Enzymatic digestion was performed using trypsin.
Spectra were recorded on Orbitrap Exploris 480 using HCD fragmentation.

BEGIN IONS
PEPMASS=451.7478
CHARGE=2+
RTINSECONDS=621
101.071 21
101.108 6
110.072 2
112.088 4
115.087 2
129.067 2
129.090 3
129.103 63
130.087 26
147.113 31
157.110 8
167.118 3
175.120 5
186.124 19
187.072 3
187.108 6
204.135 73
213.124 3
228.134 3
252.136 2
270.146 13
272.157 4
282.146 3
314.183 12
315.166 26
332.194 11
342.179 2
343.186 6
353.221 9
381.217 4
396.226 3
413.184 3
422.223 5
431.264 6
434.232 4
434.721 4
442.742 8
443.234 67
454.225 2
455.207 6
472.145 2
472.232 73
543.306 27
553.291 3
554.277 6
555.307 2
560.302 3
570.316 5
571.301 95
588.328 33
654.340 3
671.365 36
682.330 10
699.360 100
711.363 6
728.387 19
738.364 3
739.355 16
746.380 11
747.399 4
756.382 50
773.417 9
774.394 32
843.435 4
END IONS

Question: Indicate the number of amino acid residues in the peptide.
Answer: 7 residues long.

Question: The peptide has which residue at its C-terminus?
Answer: That is lysine (K).

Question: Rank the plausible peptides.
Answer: RWEVQGK, 99%

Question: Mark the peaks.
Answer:
147.113,y1
204.135,y2
332.194,y3
431.264,y4
560.302,y5
746.380,y6
343.186,b2
472.232,b3
571.301,b4
699.360,b5
756.382,b6
129.103,y1-H2O
130.087,y1-NH3
186.124,y2-H2O
187.108,y2-NH3
314.183,y3-H2O
315.166,y3-NH3
454.225,b3-H2O
455.207,b3-NH3
553.291,b4-H2O
554.277,b4-NH3
682.330,b5-NH3
738.364,b6-H2O
739.355,b6-NH3
543.306,a4
671.365,a5
728.387,a6
442.742,parent-H2O++
443.234,parent-NH3++
228.134,int(VQ)
101.071,Q immonium
101.108,K immonium
112.088,R-NH3 immonium

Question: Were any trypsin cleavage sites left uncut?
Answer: Cleavage did not occur after R1; the total is 1.

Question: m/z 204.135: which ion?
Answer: m/z 204.135 = y2; the last 2 residues (GK), charge 1+.

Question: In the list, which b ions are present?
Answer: b2, b3, b4, b5 and b6.

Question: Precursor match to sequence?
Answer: That is an error of +4.5 ppm, since the calculated m/z is 451.7458.